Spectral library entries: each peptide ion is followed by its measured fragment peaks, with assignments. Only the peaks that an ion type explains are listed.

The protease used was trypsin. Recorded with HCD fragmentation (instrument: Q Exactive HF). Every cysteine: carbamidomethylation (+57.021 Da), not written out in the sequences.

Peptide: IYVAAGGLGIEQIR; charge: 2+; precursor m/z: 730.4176
101.0707|12 Q immonium
102.0547|9 E immonium
136.0750|98 Y immonium
143.1170|14 int. VA-CO
171.1117|19 int. VA
175.1179|28 y1
186.0863|8 int. AGG
235.1428|13 int. YV-CO
242.1485|8 int. QI
249.1583|85 a2
258.1073|6 int. EQ
263.1375|8 int. YV
277.1530|100 b2
288.2013|11 y2
299.1692|14 int. VAAG
334.1743|17 int. YVA
376.2206|21 b3
405.2104|9 int. YVAA
416.2587|10 y3
428.2088|7 int. GIEQ
447.2583|10 b4
545.3010|12 y4
658.3850|7 y5
715.4062|52 y6
828.4861|13 y7
885.5098|28 y8
942.5311|94 y9
1013.5684|70 y10
1084.6061|86 y11
1183.6714|43 y12
P(correct): 0.99

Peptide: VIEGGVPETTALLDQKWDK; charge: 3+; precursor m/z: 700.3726
101.0711|2 Q immonium
129.1018|15 y1-H2O
130.0859|6 y1-NH3
147.1123|10 y1
159.0911|2 W immonium
169.0600|6 int. EG-H2O
185.1641|100 a2
187.0707|2 int. EG
199.1070|9 int. PE-CO
201.1227|2 int. LD-CO
213.1588|23 b2
215.1385|6 int. IE-CO
216.0972|3 y3-NH3^2
227.1016|15 int. PE
229.1171|2 int. LD
243.1327|6 int. IE
244.0917|12 int. DQ
262.1385|6 y2
300.1534|2 int. IEG
310.1377|5 int. PET-H2O
328.1487|11 int. PET
342.2000|2 b3
343.1596|9 int. EGGV
357.1744|3 int. LDQ
428.2482|2 a5
448.2175|7 y3
456.2415|2 b5
500.2328|4 int. PETTA
576.3156|4 y4
613.3177|6 int. PETTAL
659.8521|4 y11^2
660.3514|4 y11^2 iso1
687.3473|2 y5-NH3
704.3712|9 y5
715.3658|2 y12-H2O^2
724.3716|3 y12^2
763.8937|6 y13-H2O^2
764.3957|7 y13-H2O^2 iso1
772.8979|58 y13^2
819.3960|11 y6
822.4297|2 y14^2
822.9356|3 y14^2 iso1
879.4515|3 y16^2
932.4806|12 y7
934.9659|2 y17-H2O^2
935.4674|3 y17-NH3^2
943.9725|4 y17^2
1045.5625|13 y8
1116.5996|10 y9
1217.6459|9 y10
1318.6975|8 y11
1447.7341|3 y12
1527.7588|2 y13-NH3
1544.7902|22 y13
P(correct): 0.99

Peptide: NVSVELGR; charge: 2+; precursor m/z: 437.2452
102.0558|3 E immonium
112.0873|6 R-NH3 immonium
158.0926|9 y1-NH3
175.1192|89 y1
186.1241|90 a2
197.0922|5 b2-NH3
214.1194|14 b2
232.1410|4 y2
316.1521|4 int. SVE
345.2251|13 y3
474.2690|13 y4
573.3365|12 y5
643.3381|3 y6-NH3
660.3683|100 y6
P(correct): 0.99

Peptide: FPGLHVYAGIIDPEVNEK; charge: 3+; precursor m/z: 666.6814
102.0548|4 E immonium
110.0710|9 H immonium
120.0804|54 F immonium
129.1016|12 y1-H2O
130.0857|7 y1-NH3
136.0750|17 Y immonium
147.1119|10 y1
185.0914|4 int. DP-CO
199.1063|5 int. PE-CO
199.1793|6 int. II-CO
201.1223|8 int. ID-CO
213.0859|3 int. DP
217.1326|4 a2
227.1014|13 int. PE
227.1741|3 int. II
229.1172|10 int. ID
242.1483|4 int. AGI
258.1434|7 y2-H2O
276.1536|7 y2
308.1703|3 int. GLH
326.1675|7 int. IDP
342.1270|11 int. DPE
343.1598|5 int. EVN
358.1824|38 y6^2
373.1695|7 y3-NH3
390.1955|25 y3
405.2224|8 int. PGLH
407.7133|3 b7^2
440.2112|7 int. PEVN
441.1952|4 int. DPEV
443.2312|3 b8^2
471.7435|4 b9^2
472.2387|2 y8^2
489.2639|21 y4
504.2893|8 int. PGLHV
524.2960|5 a5
552.2897|11 b5
569.2519|8 int. PEVNE
600.2963|4 y5-H2O
618.3050|13 y5
623.3630|8 a6
651.3583|17 b6
697.3466|4 y6-H2O
715.3580|100 y6
786.4257|2 a7
814.4177|5 b7
830.3840|33 y7
857.4623|3 a8
885.4570|7 b8
914.4843|7 a9
942.4775|60 b9
1027.5676|12 a10
1055.5614|40 b10
1113.5708|3 y10
1114.5710|3 y10 iso1
1283.6692|3 b12
P(correct): 0.98

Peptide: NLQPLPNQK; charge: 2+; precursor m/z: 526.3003
101.0713|27 Q immonium
129.1023|27 y1-H2O
130.0862|8 y1-NH3
147.1128|11 y1
183.1491|69 int. PL-CO
200.1393|80 a2
211.1076|2 b2-NH3
211.1440|51 int. PL
212.1026|10 int. PN
228.1341|21 b2
242.1499|4 int. LQ
257.1600|6 y2-H2O
258.1448|7 y2-NH3
275.1708|10 y2
338.1822|4 b3-H2O
339.1659|9 b3-NH3
340.1612|16 int. PNQ
348.7071|2 y6^2
356.1926|24 b3
372.1880|2 y3-NH3
389.2145|4 y3
468.2559|4 y4-H2O
469.2399|15 y4-NH3
486.2667|100 y4
550.2985|4 int. PLPNQ
599.3530|9 y5
696.4034|68 y6
807.4356|23 y7-NH3
P(correct): 0.99